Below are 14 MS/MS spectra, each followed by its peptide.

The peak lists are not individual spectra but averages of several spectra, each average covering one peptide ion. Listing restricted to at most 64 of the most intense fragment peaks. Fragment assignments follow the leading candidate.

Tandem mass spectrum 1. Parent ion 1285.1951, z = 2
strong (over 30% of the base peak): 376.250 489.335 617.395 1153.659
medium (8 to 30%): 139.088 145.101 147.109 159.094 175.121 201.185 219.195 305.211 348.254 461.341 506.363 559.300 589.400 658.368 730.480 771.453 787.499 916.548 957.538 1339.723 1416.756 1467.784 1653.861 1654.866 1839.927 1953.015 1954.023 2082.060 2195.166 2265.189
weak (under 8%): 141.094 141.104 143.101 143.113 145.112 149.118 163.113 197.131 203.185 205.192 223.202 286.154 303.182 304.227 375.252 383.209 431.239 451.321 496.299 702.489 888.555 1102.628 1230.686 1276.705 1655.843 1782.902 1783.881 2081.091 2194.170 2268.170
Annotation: [(175.121, "y1+ +R"), (303.182, "y2+ +Q"), (431.239, "y3+ +Q"), (559.300, "y4+ +Q"), (658.368, "y5+ +V"), (771.453, "y6+ +L"), (957.538, "y7+ +W"), (1153.659, "y9+ +PV"), (1339.723, "y11+ +GE"), (1467.784, "y12+ +Q"), (1653.861, "y13+ +W"), (1782.902, "y14+ +E"), (1839.927, "y15+ +G"), (1953.015, "y16+ +I"), (2081.091, "y17+ +Q"), (2194.170, "y18+ +L"), (376.250, "b1+ +(+304.21)-A"), (489.335, "b2+ +L"), (617.395, "b3+ +Q"), (730.480, "b4+ +I"), (787.499, "b5+ +G"), (916.548, "b6+ +E"), (1102.628, "b7+ +W"), (1230.686, "b8+ +Q"), (1416.756, "b10+ +GE"), (286.154, "y2-NH3+"), (348.254, "a1+"), (461.341, "a2+"), (589.400, "a3+"), (702.489, "a4+"), (888.555, "a6+"), (1276.705, "prec-NH3++"), (197.131, "int. PV"), (383.209, "int. PVW"), (496.299, "int. PVWL"), (159.094, "immonium W"), (305.211, "intact tag"), (1654.866, "y13+ iso1"), (1655.843, "y13+ iso2"), (1783.881, "y14+ iso1"), (1954.023, "y16+ iso1"), (2082.060, "y17+ iso1"), (2195.166, "y18+ iso1")]
Leading candidate: (+304.21)-ALQIGEWQGEPVWLVQQQR
Conf.: 99%
Could also be: none close
Source protein: NAD-capped RNA hydrolase NudC (nudC, P32664) | Protein positions: 43-61 | Residues whose order the peaks leave open: G9-E10, P11-V12

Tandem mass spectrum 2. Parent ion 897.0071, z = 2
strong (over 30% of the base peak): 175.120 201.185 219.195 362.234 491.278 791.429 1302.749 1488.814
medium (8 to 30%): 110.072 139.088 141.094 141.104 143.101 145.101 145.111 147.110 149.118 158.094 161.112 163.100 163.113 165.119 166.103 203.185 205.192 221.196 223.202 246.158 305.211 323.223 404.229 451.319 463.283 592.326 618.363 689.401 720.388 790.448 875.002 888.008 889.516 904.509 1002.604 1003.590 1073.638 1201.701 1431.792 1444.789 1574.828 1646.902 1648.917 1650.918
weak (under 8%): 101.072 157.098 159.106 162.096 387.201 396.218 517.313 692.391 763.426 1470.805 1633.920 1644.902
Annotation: [(175.120, "y1+ +R"), (246.158, "y2+ +A"), (404.229, "y4+ +GT"), (517.313, "y5+ +L"), (618.363, "y6+ +T"), (689.401, "y7+ +A"), (790.448, "y8+ +T"), (889.516, "y9+ +V"), (1002.604, "y10+ +L"), (1073.638, "y11+ +A"), (1201.701, "y12+ +Q"), (1302.749, "y13+ +T"), (1431.792, "y14+ +E"), (362.234, "b1+ +(+304.21)-G"), (491.278, "b2+ +E"), (592.326, "b3+ +T"), (720.388, "b4+ +Q"), (791.429, "b5+ +A"), (904.509, "b6+ +L"), (1003.590, "b7+ +V"), (158.094, "y1-NH3+"), (387.201, "y4-NH3+"), (463.283, "a2+"), (692.391, "a4+"), (763.426, "a5+"), (888.008, "prec-H2O++"), (101.072, "immonium Q"), (305.211, "intact tag")]
Leading candidate: (+304.21)-GETQALVTATLGTAR
Conf.: 99%
Could also be: none close
Source protein: Polyribonucleotide nucleotidyltransferase (pnp, P05055) | Protein positions: 346-360 | Residues whose order the peaks leave open: G12-T13

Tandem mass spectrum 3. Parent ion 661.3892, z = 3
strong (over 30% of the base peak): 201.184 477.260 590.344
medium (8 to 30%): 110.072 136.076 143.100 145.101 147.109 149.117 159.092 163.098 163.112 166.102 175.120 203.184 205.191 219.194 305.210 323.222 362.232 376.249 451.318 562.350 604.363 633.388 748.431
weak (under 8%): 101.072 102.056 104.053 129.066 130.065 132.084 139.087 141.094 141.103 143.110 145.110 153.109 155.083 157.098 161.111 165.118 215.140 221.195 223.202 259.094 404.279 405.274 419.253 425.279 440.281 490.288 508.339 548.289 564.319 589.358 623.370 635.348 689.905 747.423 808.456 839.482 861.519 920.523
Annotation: [(451.318, "y1+ +K(+304.21)"), (425.279, "y4++ +ELR"), (689.905, "y9++"), (747.423, "y10++ +D"), (376.249, "b1+ +(+304.21)-A"), (604.363, "b3+ +LD"), (808.456, "b5+ +FG"), (102.056, "immonium E"), (305.210, "intact tag")]
Leading candidate: (+304.21)-ALDFGPIDELRK(+304.21)
Conf.: 90%
Could also be: none close
Source protein: Anaerobic dimethyl sulfoxide reductase chain B (dmsB, P18776) | Protein positions: 149-160 | Residues whose order the peaks leave open: F4-G5, P6-D8, E9-R11

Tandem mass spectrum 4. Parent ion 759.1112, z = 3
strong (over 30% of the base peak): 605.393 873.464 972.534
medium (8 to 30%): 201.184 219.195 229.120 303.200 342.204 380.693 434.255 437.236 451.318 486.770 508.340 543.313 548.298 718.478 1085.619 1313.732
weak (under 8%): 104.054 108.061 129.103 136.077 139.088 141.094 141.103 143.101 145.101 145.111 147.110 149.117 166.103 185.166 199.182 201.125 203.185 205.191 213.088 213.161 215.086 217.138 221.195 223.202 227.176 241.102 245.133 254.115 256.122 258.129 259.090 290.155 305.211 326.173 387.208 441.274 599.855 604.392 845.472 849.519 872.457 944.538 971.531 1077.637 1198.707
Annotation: [(451.318, "y1+ +K(+304.21)"), (508.340, "y2+ +G"), (605.393, "y3+ +P"), (303.200, "y3++"), (718.478, "y4+ +L"), (849.519, "y5+ +M"), (1077.637, "y7+ +DI"), (434.255, "b1+ +(+304.21)-E"), (548.298, "b2+ +N"), (873.464, "b5+ +PDL"), (972.534, "b6+ +V"), (1085.619, "b7+ +L"), (1198.707, "b8+ +L"), (1313.732, "b9+ +D"), (845.472, "a5+"), (944.538, "a6+"), (185.166, "int. LV-CO"), (199.182, "int. LL-CO"), (201.125, "int. DL-CO"), (213.088, "int. PD"), (213.161, "int. LV"), (217.138, "int. IM-CO"), (227.176, "int. LL"), (229.120, "int. DL"), (245.133, "int. IM"), (326.173, "int. PDL"), (342.204, "int. LLD"), (441.274, "int. DLVL"), (104.054, "immonium M"), (305.211, "intact tag")]
Leading candidate: (+304.21)-ENPDLVLLDIMLPGK(+304.21)
Conf.: 99%
Could also be: none close
Source protein: Transcriptional regulatory protein RstA (rstA, P52108) | Protein positions: 44-58 | Residues whose order the peaks leave open: P3-L5

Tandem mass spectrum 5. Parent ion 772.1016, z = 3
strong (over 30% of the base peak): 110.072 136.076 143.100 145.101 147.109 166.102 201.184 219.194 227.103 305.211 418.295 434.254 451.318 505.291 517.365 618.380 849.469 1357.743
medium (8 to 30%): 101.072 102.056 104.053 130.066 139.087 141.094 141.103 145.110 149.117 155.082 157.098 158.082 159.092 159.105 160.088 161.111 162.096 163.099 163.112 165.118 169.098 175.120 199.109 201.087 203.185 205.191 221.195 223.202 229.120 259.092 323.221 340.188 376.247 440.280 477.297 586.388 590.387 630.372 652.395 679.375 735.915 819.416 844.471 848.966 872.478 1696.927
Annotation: [(451.318, "y1+ +K(+304.21)"), (1357.743, "y8+"), (679.375, "y8++"), (735.915, "y9++ +L"), (1696.927, "y11+ +PE"), (848.966, "y11++"), (434.254, "b1+ +(+304.21)-E"), (505.291, "b2+ +A"), (618.380, "b3+ +I"), (844.471, "b5+ +PE"), (477.297, "a2+"), (590.387, "a3+"), (340.188, "int. IPE"), (102.056, "immonium E"), (305.211, "intact tag"), (849.469, "y11++ iso1")]
Leading candidate: (+304.21)-EAIPELPTFEEFRK(+304.21)
Conf.: 90%
Could also be: none close
Source protein: Dimethyl sulfoxide reductase DmsA (dmsA, P18775) | Protein positions: 602-615 | Residues whose order the peaks leave open: P4-E5, P7-R13

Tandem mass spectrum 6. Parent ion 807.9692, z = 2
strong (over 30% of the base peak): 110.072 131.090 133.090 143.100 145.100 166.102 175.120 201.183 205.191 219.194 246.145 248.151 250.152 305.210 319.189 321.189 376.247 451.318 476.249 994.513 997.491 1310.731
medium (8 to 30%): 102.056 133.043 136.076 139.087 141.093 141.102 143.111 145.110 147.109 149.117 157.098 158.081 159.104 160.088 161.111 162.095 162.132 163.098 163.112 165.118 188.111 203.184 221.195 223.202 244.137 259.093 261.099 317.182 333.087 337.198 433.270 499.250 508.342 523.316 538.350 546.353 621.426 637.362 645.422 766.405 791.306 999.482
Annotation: [(451.318, "y1+ +K(+304.21)"), (508.342, "y2+ +G"), (621.426, "y3+ +L"), (376.247, "b1+ +(+304.21)-A"), (523.316, "b2+ +F"), (637.362, "b3+ +N"), (766.405, "b4+ +E"), (994.513, "b6+ +LD"), (102.056, "immonium E"), (305.210, "intact tag")]
Leading candidate: (+304.21)-AFNELDLGK(+304.21)
Conf.: 90%
Could also be: none close
Source protein: Macrodomain Ori protein (maoP, P0ADN2) | Protein positions: 41-49 | Residues whose order the peaks leave open: L5-D6

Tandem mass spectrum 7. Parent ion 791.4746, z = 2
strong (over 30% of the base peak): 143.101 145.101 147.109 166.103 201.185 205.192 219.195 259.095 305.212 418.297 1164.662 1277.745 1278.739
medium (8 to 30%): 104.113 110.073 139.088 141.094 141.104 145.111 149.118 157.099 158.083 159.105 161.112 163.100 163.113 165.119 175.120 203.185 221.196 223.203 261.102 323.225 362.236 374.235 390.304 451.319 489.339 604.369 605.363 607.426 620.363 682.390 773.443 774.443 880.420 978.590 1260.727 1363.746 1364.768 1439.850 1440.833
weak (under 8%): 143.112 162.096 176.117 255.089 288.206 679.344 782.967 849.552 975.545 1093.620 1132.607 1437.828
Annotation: [(175.120, "y1+ +R"), (607.426, "y2+ +K(+304.21)"), (849.552, "y4+ +LE"), (978.590, "y5+ +E"), (1093.620, "y6+ +D"), (1164.662, "y7+ +A"), (418.297, "b1+ +(+304.21)-I"), (489.339, "b2+ +A"), (604.369, "b3+ +D"), (975.545, "b6+ +ELE"), (390.304, "a1+"), (782.967, "prec-NH3++"), (305.212, "intact tag"), (605.363, "b3+ iso1")]
Leading candidate: (+304.21)-IADELEK(+304.21)R
Conf.: 90%
Could also be: none close
Source protein: Transcriptional repressor MprA (mprA, P0ACR9) | Protein positions: 91-98 | Residues whose order the peaks leave open: L5-E6

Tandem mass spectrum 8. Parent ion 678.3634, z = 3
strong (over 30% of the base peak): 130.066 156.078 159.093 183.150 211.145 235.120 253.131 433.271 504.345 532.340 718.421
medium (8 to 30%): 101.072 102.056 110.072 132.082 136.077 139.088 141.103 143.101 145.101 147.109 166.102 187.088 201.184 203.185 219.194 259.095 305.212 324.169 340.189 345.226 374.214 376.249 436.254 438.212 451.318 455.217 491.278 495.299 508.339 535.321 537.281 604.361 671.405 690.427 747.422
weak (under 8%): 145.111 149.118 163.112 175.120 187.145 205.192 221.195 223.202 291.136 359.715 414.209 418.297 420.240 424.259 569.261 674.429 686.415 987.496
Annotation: [(156.078, "y1+ +H"), (253.131, "y2+ +P"), (324.169, "y3+ +A"), (438.212, "y4+ +N"), (537.281, "y5+ +V"), (747.422, "y7+ +PL"), (374.214, "y7++"), (376.249, "b1+ +(+304.21)-A"), (433.271, "b2+ +G"), (532.340, "b3+ +V"), (718.421, "b4+ +W"), (235.120, "y2-H2O+"), (504.345, "a3+"), (690.427, "a4+"), (183.150, "int. PL-CO"), (211.145, "int. PL"), (340.189, "int. PLE"), (424.259, "int. NPLV"), (455.217, "int. PLED"), (495.299, "int. PLVNA"), (569.261, "int. PLEDN"), (102.056, "immonium E"), (110.072, "immonium H"), (159.093, "immonium W"), (305.212, "intact tag")]
Leading candidate: (+304.21)-AGVWPLEDNPLVNAPH
Conf.: 99%
Could also be: none close
Source protein: Glycine dehydrogenase (decarboxylating) (gcvP, P33195) | Protein positions: 887-902 | Residues whose order the peaks leave open: P5-N9, P10-L11

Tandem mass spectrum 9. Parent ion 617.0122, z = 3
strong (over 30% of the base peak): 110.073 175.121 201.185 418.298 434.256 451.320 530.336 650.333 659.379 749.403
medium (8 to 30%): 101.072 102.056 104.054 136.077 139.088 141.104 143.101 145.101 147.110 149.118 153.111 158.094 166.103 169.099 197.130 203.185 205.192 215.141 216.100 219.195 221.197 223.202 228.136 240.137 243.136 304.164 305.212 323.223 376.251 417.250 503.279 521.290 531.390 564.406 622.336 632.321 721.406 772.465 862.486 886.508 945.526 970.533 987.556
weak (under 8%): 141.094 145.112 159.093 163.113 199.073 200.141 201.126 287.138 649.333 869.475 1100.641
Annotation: [(175.121, "y1+ +R"), (304.164, "y2+ +E"), (417.250, "y3+ +L"), (530.336, "y4+ +I"), (659.379, "y5+ +E"), (772.465, "y6+ +L"), (886.508, "y7+ +N"), (987.556, "y8+ +T"), (1100.641, "y9+ +L"), (434.256, "b1+ +(+304.21)-E"), (521.290, "b2+ +S"), (650.333, "b3+ +E"), (749.403, "b4+ +V"), (862.486, "b5+ +L"), (158.094, "y1-NH3+"), (287.138, "y2-NH3+"), (869.475, "y7-NH3+"), (970.533, "y8-NH3+"), (503.279, "b2-H2O+"), (632.321, "b3-H2O+"), (945.526, "b6-H2O+"), (622.336, "a3+"), (721.406, "a4+"), (197.130, "int. LT-H2O"), (200.141, "int. NL-CO"), (215.141, "int. LT"), (216.100, "int. TN"), (228.136, "int. NL"), (243.136, "int. LE"), (102.056, "immonium E"), (305.212, "intact tag")]
Leading candidate: (+304.21)-ESEVLTNLEILER
Conf.: 99%
Could also be: none close
Source protein: Uncharacterized oxidoreductase YhhX (yhhX, P46853) | Protein positions: 319-331 | Residues whose order the peaks leave open: none

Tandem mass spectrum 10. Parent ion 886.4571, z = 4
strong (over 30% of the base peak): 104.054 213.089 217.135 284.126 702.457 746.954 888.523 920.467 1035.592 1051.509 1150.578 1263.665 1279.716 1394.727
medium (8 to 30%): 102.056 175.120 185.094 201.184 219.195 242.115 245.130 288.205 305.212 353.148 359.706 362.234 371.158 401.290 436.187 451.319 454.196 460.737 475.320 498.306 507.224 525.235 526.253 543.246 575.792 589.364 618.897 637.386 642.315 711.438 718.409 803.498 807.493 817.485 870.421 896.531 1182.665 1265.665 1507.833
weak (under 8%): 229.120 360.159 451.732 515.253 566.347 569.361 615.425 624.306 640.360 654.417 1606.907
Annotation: [(175.120, "y1+ +R"), (288.205, "y2+ +I"), (401.290, "y3+ +I"), (615.425, "y5+ +TL"), (702.457, "y6+ +S"), (817.485, "y7+ +D"), (888.523, "y8+ +A"), (1035.592, "y9+ +F"), (1182.665, "y10+ +F"), (1279.716, "y11+ +P"), (640.360, "y11++"), (1507.833, "y13+ +ID"), (1606.907, "y14+ +V"), (362.234, "b1+ +(+304.21)-G"), (475.320, "b2+ +I"), (589.364, "b3+ +N"), (718.409, "b4+ +E"), (920.467, "b6+ +SD"), (1051.509, "b7+ +M"), (1150.578, "b8+ +V"), (1263.665, "b9+ +L"), (185.094, "int. PD-CO"), (213.089, "int. PD"), (217.135, "int. LM-CO"), (229.120, "int. ID"), (245.130, "int. LM"), (284.126, "int. PDA"), (360.159, "int. DPF"), (371.158, "int. PDAS"), (507.224, "int. DPFF"), (543.246, "int. PDASTA"), (102.056, "immonium E"), (104.054, "immonium M"), (305.212, "intact tag")]
Leading candidate: (+304.21)-GINESDMVLMPDASTAVIDPFFADSTLIIR
Conf.: 99%
Could also be: none close
Source protein: Glutamine synthetase (glnA, P0A9C5) | Protein positions: 60-89 | Residues whose order the peaks leave open: S5-D6, M10-A16, I18-D19, T26-L27

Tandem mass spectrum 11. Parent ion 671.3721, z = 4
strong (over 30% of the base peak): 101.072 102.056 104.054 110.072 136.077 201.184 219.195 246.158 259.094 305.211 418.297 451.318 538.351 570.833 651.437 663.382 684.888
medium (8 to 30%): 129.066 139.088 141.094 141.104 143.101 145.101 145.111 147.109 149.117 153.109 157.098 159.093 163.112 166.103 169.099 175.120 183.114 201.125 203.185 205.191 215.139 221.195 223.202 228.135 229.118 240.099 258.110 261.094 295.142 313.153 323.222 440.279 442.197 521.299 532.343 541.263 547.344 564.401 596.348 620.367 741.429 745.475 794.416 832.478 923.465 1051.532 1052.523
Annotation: [(451.318, "y1+ +K(+304.21)"), (538.351, "y2+ +S"), (651.437, "y3+ +I"), (440.279, "y5++ +EV"), (596.348, "y8++ +PSQ"), (418.297, "b1+ +(+304.21)-I"), (532.343, "b2+ +N"), (663.382, "b3+ +M"), (794.416, "b4+ +M"), (923.465, "b5+ +E"), (1051.532, "b6+ +Q"), (295.142, "int. PSQ-H2O"), (313.153, "int. PSQ"), (442.197, "int. PSQE"), (541.263, "int. PSQEV"), (101.072, "immonium Q"), (102.056, "immonium E"), (104.054, "immonium M"), (305.211, "intact tag"), (1052.523, "b6+ iso1")]
Leading candidate: (+304.21)-INMMEQVLDIPSQEVISK(+304.21)
Conf.: 99%
Could also be: none close
Source protein: Protein QmcA (qmcA, P0AA53) | Protein positions: 59-76 | Residues whose order the peaks leave open: V7-I10, P11-Q13, E14-V15

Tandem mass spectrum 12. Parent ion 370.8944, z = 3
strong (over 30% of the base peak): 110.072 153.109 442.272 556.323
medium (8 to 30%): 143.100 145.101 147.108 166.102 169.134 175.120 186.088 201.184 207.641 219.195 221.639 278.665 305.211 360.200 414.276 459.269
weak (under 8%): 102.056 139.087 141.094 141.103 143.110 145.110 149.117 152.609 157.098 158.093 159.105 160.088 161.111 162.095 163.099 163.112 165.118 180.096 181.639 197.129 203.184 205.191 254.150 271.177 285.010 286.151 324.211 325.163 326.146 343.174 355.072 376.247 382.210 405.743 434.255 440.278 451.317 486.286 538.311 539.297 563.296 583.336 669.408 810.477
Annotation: [(175.120, "y1+ +R"), (360.200, "y3+ +GQ"), (459.269, "y4+ +V"), (556.323, "y5+ +P"), (278.665, "y5++"), (669.408, "y6+ +L"), (442.272, "b1+ +(+304.21)-H"), (221.639, "b1++"), (376.247, "b4++ +LPV"), (158.093, "y1-NH3+"), (286.151, "y2-NH3+"), (343.174, "y3-NH3+"), (539.297, "y5-NH3+"), (414.276, "a1+"), (157.098, "int. VG"), (169.134, "int. PV-CO"), (186.088, "int. GQ"), (197.129, "int. PV"), (254.150, "int. PVG"), (382.210, "int. PVGQ"), (110.072, "immonium H"), (305.211, "intact tag")]
Leading candidate: (+304.21)-HLPVGQR
Conf.: 99%
Could also be: none close
Source protein: Argininosuccinate synthase (argG, P0A6E4) | Protein positions: 7-13 | Residues whose order the peaks leave open: G5-Q6

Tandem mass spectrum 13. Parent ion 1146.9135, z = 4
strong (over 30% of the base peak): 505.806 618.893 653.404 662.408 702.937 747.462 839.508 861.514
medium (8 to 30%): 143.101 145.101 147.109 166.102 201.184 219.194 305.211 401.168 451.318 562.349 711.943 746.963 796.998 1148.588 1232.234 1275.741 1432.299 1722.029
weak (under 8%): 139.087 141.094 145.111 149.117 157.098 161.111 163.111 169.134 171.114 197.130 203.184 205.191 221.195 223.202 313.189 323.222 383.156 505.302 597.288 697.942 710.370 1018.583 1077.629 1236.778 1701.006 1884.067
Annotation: [(451.318, "y1+ +K(+304.21)"), (839.508, "y5+"), (1077.629, "y15++"), (1232.234, "y18++ +PVI"), (1275.741, "y19++ +S"), (1432.299, "y22++ +PTD"), (505.806, "b4++"), (562.349, "b5++ +L"), (1236.778, "b6+ +I"), (618.893, "b6++"), (662.408, "b7++ +S"), (711.943, "b8++ +V"), (747.462, "b9++ +A"), (796.998, "b10++ +V"), (1722.029, "b11+ +E"), (861.514, "b11++"), (653.404, "b7-H2O++"), (702.937, "b8-H2O++"), (169.134, "int. PV-CO"), (171.114, "int. VA"), (197.130, "int. PV"), (313.189, "int. IAQ"), (401.168, "int. PTDS"), (597.288, "int. PTDSPV"), (305.211, "intact tag")]
Leading candidate: (+304.21)-GK(+304.21)TDLISVAVEPTDSPVIAQALAGEEIK(+304.21)PGPHK(+304.21)
Conf.: 90%
Could also be: none close
Source protein: Cysteine synthase A (cysK, P0ABK5) | Protein positions: 194-226 | Residues whose order the peaks leave open: G1-D4, P12-D14, P16-I18, A19-K28, P29-H32

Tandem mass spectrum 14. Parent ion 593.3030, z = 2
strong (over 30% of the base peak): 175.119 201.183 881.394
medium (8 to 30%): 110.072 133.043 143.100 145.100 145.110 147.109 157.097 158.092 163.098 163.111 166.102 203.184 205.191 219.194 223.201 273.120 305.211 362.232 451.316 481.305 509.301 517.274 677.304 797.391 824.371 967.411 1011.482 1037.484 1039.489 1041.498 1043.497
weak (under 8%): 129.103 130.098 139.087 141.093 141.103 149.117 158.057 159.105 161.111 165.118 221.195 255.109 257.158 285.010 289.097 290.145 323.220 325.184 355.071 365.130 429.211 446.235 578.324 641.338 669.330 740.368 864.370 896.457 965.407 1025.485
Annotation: [(175.119, "y1+ +R"), (290.145, "y2+ +D"), (446.235, "y4+ +GV"), (517.274, "y5+ +A"), (677.304, "y6+ +C(+57.02)"), (824.371, "y7+ +F"), (362.232, "b1+ +(+304.21)-G"), (509.301, "b2+ +F"), (669.330, "b3+ +C(+57.02)"), (740.368, "b4+ +A"), (797.391, "b5+ +G"), (896.457, "b6+ +V"), (1011.482, "b7+ +D"), (158.092, "y1-NH3+"), (273.120, "y2-NH3+"), (429.211, "y4-NH3+"), (481.305, "a2+"), (641.338, "a3+"), (289.097, "int. C(+57.02)AG"), (133.043, "immonium C(cam)"), (305.211, "intact tag")]
Leading candidate: (+304.21)-GFC(+57.02)AGVDR
Conf.: 99%
Could also be: none close
Source protein: 4-hydroxy-3-methylbut-2-enyl diphosphate reductase (ispH, P62623) | Protein positions: 10-17 | Residues whose order the peaks leave open: none

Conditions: The material is from Escherichia coli. Fragmentation = HCD.